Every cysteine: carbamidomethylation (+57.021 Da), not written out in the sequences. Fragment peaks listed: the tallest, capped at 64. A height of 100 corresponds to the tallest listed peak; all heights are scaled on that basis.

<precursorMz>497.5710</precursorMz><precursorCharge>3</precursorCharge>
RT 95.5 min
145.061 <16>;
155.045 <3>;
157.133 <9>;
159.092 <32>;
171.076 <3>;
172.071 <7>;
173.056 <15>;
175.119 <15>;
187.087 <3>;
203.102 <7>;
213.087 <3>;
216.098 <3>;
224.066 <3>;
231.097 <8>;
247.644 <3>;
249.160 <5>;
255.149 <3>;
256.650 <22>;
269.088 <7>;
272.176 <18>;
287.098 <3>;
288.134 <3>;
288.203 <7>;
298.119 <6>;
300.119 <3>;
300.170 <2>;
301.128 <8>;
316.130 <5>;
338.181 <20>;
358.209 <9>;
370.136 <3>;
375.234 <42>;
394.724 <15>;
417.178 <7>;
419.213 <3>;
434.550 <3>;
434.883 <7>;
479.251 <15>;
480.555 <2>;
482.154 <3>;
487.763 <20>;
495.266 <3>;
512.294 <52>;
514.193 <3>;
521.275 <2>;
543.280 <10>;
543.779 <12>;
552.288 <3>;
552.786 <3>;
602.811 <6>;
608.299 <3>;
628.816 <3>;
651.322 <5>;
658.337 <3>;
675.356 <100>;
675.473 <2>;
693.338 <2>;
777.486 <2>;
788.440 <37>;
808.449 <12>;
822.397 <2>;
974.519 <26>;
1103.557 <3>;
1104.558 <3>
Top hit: DGNTEWIYHSLR (0.99)
Mods: none | Calculated monoisotopic mass: 1489.6950 Da | Share of listed intensity explained: 88% | Cleavages seen: 10 of 11 | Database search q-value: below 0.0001 | Source protein: KAP NTPase domain-containing protein (Bd0194, Q6MR98) | Organism: Bdellovibrio bacteriovorus
Identified fragments: {"145.061": "a2", "155.045": "b2-H2O", "159.092": "immonium W", "172.071": "int. GN", "173.056": "b2", "175.119": "y1", "203.102": "int. TE-CO", "213.087": "int. TE-H2O", "216.098": "int. NT", "231.097": "int. TE", "247.644": "y4-H2O(2+)", "256.650": "y4(2+)", "269.088": "b3-H2O", "272.176": "int. WI-CO", "287.098": "b3", "288.134": "int. EW-CO", "288.203": "y2", "298.119": "int. EW-H2O", "300.170": "int. WI", "301.128": "int. YH", "316.130": "int. EW", "338.181": "y5(2+)", "358.209": "y3-NH3", "370.136": "b4-H2O", "375.234": "y3", "394.724": "y6(2+)", "417.178": "int. TEW", "479.251": "y7-NH3(2+)", "487.763": "y7(2+)", "495.266": "y4-NH3", "512.294": "y4", "543.280": "y8-H2O(2+)", "543.779": "y8-H2O(2+)+i", "552.288": "y8(2+)", "552.786": "y8(2+)+i", "602.811": "y9(2+)", "651.322": "y10-NH3(2+)", "658.337": "y5-NH3", "675.356": "y5", "788.440": "y6", "974.519": "y7", "1103.557": "y8", "1104.558": "y8+i"}

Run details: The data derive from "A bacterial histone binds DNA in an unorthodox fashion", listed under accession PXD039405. Sample conditions: organism: Bdellovibrio bacteriovorus; material: cells; extract: whole cell extract; method: Q Exactive, HCD, 120 min gradient. The digesting enzyme was trypsin. Fragmentation was carried out by HCD.